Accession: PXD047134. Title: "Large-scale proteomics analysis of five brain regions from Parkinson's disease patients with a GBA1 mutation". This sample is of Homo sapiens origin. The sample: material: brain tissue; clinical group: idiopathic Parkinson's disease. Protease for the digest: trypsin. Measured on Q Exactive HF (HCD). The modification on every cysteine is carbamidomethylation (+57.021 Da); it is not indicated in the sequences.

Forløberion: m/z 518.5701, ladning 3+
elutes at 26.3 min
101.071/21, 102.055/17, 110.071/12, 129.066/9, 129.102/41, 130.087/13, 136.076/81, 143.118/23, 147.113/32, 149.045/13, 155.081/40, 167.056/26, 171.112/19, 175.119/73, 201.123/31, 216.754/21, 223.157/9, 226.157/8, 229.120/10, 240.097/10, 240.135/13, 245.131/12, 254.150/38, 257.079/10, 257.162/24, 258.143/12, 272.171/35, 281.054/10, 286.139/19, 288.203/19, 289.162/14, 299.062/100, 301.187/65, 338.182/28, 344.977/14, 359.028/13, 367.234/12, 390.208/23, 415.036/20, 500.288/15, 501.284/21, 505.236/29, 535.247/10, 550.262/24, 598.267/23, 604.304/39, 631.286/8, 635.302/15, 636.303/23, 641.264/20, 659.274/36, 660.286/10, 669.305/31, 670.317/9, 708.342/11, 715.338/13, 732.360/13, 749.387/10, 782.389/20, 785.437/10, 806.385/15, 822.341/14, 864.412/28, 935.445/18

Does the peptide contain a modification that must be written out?
No, none to report.

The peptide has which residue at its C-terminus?
Residue: arginine (R).

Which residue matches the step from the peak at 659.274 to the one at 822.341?
The peaks are 163.067 apart, matching tyrosine (Y) with residue mass 163.063.

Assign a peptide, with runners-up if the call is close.
#1 NRDEGSYQVDQSR (very high)

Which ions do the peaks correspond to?
immonium Y: 136.076
y1: 175.119
y5: 604.304
b6: 659.274
y4: 505.236
y3: 390.208
immonium Q: 101.071
b6-H2O: 641.264
immonium E: 102.055
b7: 822.341
y6-NH3: 715.338
y6: 732.360

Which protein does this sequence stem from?
Neurexin-2 (NRXN2, Q9P2S2), residues 1662 to 1674.

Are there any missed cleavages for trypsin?
1: after R2.

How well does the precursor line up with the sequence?
Using the theoretical m/z of 518.5695, one obtains an error of +1.2 ppm.

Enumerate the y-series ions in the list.
y1, y3, y4, y5 and y6.